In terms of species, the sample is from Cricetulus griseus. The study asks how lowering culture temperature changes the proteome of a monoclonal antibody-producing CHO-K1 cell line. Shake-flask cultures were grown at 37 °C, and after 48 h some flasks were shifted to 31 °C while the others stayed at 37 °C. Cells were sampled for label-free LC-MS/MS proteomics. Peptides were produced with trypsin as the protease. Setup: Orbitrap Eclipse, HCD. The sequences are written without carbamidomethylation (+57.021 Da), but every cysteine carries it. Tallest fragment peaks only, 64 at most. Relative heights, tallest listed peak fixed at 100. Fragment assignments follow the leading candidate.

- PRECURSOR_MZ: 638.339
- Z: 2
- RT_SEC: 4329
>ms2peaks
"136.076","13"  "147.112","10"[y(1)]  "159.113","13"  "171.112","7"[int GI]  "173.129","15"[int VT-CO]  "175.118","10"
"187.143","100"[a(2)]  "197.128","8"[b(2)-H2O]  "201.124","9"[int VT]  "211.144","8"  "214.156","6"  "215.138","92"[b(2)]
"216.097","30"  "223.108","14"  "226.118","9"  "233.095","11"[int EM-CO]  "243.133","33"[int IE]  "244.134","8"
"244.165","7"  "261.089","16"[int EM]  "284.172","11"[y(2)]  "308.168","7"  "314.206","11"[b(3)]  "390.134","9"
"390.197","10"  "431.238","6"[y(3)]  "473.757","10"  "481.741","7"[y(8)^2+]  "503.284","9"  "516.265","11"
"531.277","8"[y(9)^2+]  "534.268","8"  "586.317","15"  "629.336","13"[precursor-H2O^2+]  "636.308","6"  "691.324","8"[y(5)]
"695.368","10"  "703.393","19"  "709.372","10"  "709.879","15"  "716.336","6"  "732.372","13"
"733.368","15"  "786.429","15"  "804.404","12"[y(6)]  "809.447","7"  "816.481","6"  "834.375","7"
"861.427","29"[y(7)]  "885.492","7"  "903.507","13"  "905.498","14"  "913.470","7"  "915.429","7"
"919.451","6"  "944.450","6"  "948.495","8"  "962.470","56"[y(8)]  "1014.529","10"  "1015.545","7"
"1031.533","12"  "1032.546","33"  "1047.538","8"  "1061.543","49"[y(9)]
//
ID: TIVTGIEMFHK - high
PTMs: none
Formula: C58H94N14O16S
Bonds covered: 8 of 10
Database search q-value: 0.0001
Neutral mass: 1274.663 Da